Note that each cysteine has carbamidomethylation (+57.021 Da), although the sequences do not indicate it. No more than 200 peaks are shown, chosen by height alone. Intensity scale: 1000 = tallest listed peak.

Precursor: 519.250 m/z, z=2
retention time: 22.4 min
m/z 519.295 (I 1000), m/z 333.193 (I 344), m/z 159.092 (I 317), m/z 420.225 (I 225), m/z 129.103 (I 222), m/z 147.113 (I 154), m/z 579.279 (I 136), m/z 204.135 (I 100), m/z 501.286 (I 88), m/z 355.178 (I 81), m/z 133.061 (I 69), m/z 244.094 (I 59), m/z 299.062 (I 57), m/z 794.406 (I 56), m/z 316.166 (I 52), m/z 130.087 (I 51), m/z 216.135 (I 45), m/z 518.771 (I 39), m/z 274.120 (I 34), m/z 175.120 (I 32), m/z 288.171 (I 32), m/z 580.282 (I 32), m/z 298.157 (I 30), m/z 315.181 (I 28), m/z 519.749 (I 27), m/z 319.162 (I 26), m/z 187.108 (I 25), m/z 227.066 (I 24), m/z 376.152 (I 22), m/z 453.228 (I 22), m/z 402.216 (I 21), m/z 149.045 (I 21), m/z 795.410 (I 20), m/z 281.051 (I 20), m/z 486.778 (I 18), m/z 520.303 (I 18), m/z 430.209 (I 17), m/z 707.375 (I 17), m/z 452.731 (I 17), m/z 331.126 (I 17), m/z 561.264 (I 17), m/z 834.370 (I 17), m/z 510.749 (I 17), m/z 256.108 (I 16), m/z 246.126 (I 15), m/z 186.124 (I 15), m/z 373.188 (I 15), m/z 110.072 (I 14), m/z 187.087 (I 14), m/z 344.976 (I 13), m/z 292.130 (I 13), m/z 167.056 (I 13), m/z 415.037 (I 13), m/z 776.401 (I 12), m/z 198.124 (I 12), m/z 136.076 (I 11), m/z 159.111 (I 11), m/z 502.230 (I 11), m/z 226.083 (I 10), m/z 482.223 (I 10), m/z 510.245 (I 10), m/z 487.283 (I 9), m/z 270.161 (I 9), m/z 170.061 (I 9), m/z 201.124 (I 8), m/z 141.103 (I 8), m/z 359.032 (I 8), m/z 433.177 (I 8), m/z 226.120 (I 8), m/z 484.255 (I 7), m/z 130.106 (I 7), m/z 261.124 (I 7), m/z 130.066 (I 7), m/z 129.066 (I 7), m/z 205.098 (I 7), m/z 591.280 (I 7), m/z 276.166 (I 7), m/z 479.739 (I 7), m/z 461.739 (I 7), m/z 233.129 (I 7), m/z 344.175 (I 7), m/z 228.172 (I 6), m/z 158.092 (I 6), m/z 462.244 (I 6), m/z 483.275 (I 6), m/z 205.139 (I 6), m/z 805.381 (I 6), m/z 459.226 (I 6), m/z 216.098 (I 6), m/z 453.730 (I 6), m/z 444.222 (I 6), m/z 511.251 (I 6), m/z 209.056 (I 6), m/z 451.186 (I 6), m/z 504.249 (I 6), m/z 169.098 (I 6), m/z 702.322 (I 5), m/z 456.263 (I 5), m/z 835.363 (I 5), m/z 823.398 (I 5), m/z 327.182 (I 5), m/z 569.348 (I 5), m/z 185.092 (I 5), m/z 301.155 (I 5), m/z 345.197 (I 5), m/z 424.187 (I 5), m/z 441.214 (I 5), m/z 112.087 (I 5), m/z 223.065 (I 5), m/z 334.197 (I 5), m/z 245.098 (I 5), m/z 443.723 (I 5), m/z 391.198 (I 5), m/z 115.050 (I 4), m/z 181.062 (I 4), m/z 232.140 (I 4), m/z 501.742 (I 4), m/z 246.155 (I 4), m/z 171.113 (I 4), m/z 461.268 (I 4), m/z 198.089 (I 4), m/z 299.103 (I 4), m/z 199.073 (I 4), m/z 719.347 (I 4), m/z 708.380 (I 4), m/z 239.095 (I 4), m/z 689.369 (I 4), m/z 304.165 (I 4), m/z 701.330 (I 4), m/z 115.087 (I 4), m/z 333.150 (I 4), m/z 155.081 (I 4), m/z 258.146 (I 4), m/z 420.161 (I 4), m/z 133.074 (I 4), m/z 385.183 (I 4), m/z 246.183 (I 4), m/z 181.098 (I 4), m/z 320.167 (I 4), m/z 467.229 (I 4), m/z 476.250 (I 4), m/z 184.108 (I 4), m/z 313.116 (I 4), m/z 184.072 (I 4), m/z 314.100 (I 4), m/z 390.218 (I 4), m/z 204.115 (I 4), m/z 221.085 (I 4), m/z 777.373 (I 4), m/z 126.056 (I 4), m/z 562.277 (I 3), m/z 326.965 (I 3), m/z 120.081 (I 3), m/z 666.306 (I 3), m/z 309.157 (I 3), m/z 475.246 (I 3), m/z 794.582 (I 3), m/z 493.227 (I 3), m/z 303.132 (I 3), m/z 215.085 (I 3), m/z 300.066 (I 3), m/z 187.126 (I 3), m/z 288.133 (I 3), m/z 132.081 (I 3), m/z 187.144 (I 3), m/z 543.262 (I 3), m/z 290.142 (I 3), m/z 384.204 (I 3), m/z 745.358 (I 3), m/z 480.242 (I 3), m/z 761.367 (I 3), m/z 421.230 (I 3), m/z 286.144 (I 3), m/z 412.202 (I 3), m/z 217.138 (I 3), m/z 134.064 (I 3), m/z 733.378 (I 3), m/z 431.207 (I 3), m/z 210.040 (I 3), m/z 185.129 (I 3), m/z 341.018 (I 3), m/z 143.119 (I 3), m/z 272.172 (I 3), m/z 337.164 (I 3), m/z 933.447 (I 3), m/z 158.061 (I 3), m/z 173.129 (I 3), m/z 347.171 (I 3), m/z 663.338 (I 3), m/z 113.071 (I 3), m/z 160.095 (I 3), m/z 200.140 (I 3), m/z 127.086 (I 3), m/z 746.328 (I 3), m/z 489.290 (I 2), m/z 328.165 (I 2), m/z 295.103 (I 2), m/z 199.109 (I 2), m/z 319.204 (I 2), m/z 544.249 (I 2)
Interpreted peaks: y1 (147.11), y2 (204.14), y3 (319.16), y4 (482.22), y5 (579.28), y5++ (290.14), y6 (707.38), y7 (794.41), y8++ (461.74), b2 (244.09), b3 (331.13), b4 (459.23), b7 (834.37), y1-H2O (129.10), y1-NH3 (130.09), y2-H2O (186.12), y2-NH3 (187.11), y3-H2O (301.16), y5-H2O (561.26), y6-H2O (689.37), y7-H2O (776.40), y7-NH3 (777.37), y8-H2O++ (452.73), y8-NH3++ (453.23), b2-H2O (226.08), b2-NH3 (227.07), b3-H2O (313.12), b3-NH3 (314.10), b4-H2O (441.21), b6-H2O (701.33), a2 (216.10), a3 (303.13), precursor-H2O++ (510.25), internal PYD (376.15), internal SKPY (476.25), internal KPYD (504.25), immonium Y (136.08), y1-H2O iso1 (130.11), y2-H2O iso1 (187.13), y2 iso1 (205.14), b2 iso1 (245.10), y3 iso1 (320.17), y8-NH3++ iso1 (453.73), y8++ iso1 (462.24), y5 iso1 (580.28), y6 iso1 (708.38), y7 iso1 (795.41)
Peptide matches:
1. DQSKPYDGK [99%]
Modified residues: none
Molecular formula: C44H68N12O17
Intensity explained: 27%
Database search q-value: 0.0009
Measured neutral mass: 1036.485 Da
Order not shown by the fragments: none

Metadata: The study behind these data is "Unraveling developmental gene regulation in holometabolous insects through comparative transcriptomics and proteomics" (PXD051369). The sample analysed here came from Bombyx mori. Sample details: material: whole animal; time: pupa, day 3 post-pupation; stage: pupa. Proteins were proteolysed with trypsin. Data were collected with HCD fragmentation on Orbitrap Exploris 480.